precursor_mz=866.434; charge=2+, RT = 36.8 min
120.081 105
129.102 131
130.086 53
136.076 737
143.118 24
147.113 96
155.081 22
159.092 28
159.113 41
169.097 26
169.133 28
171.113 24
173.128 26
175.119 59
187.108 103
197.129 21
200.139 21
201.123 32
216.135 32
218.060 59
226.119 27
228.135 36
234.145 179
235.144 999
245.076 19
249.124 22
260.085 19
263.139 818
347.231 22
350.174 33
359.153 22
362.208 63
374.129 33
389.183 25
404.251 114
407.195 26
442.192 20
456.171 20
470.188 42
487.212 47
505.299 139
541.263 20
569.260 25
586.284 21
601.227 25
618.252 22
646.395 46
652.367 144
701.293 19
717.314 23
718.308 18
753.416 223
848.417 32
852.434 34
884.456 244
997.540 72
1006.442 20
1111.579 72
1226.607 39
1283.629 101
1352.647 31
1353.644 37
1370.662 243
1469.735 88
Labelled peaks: 147.113 [y1+ +K], 234.145 [y2+ +S], 347.231 [y3+ +I], 404.251 [y4+ +G], 505.299 [y5+ +T], 652.367 [y6+ +F], 753.416 [y7+ +T], 884.456 [y8+ +M], 997.540 [y9+ +L], 1111.579 [y10+ +N], 1226.607 [y11+ +D], 1283.629 [y12+ +G], 1370.662 [y13+ +S], 1469.735 [y14+ +V], 263.139 [b2+ +VY], 362.208 [b3+ +V], 848.417 [b8+], 129.102 [y1-H2O+], 130.086 [y1-NH3+], 216.135 [y2-H2O+], 1352.647 [y13-H2O+], 1353.644 [y13-NH3+], 717.314 [b7-H2O+], 718.308 [b7-NH3+], 235.144 [a2+], 143.118 [int GI-CO], 159.113 [int VS-CO], 169.097 [int VS-H2O], 171.113 [int GI], 173.128 [int IS-CO], 187.108 [int VS], 200.139 [int NL-CO], 201.123 [int IS], 228.135 [int NL], 249.124 [int TF], 350.174 [int YVS], 374.129 [int SGDN], 407.195 [int YVSG], 120.081 [Imm-F], 136.076 [Imm-Y]
Sequence: VYVSGDNLMTFTGISK (prob. 99%)
Modifications: none | Molecular formula: C77H122N18O25S | Monoisotopic mass: 1730.8549 Da | Intensity explained: 88% | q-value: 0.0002

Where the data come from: The peptides come from proteins digested with trypsin. Mass spectrometer: Q Exactive HF. Fragmentation method: HCD.